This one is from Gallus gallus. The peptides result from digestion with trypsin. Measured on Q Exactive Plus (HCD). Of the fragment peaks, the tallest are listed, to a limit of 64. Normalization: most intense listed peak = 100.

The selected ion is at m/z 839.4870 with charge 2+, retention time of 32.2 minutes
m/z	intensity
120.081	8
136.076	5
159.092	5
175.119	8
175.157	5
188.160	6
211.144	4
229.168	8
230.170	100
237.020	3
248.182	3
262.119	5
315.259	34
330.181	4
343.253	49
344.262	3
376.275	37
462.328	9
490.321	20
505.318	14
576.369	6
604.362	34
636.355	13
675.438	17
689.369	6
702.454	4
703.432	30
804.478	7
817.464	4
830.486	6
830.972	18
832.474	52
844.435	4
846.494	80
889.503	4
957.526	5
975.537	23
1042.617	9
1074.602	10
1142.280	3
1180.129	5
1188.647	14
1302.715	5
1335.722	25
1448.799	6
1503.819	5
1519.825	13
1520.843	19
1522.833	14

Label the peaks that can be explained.
376.275 y1 +K(+229.16); 505.318 y2 +E; 636.355 y3 +M; 846.494 y5 +PL; 975.537 y6 +E; 1074.602 y7 +V; 1188.647 y8 +N; 1335.722 y9 +F; 343.253 b1 +(+229.16)-I; 490.321 b2 +F; 604.362 b3 +N; 703.432 b4 +V; 832.474 b5 +E; 1042.617 b7 +PL; 957.526 y6-H2O; 315.259 a1; 462.328 a2; 576.369 a3; 675.438 a4; 804.478 a5; 830.486 prec-H2O++; 830.972 prec-NH3++; 211.144 int(PL); 262.119 int(FN); 120.081 Imm-F; 230.170 whole tag

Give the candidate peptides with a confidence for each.
(+229.16)-IFNVEPLMEK(+229.16) 99%

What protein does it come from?
WD repeat domain 45 (WDR45, A0A8V0X418), residues 29 to 38.

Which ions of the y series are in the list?
y1, y2, y3, y5, y6, y7, y8 and y9.